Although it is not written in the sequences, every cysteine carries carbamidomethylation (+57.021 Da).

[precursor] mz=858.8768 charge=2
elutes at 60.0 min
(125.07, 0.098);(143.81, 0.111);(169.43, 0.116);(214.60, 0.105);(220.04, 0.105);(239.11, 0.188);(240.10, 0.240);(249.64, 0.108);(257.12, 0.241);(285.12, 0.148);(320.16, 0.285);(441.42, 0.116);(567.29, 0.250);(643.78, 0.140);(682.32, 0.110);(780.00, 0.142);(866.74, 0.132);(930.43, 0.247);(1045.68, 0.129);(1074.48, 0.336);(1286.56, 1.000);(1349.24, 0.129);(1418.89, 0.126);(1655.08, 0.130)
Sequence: SSQQPDGSFTDASSFR
Confidence: 90%
Alternatives: none
Mods: none; Calculated mass: 1715.7387 Da; Bond coverage: 5 of 15; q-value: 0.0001; Protein match: Complement component 5 (c5, A0A671TKG8); Observed mass: 1715.739 Da; Order taken from the database: S1-Q4, P5-D6, G7-S8, F9-T10, A12-R16
Peak labels:
internal QQ 257.12
b3-H2O 285.12
y5 567.29
y12²⁺ 643.78
y6 682.32
y8 930.43
y10 1074.48
y12 1286.56

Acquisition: The sample analysed here came from Sparus aurata. The sample: material: liver; trial: net handling; time: 45 days. Digested with trypsin. Acquisition instrument: Q Exactive.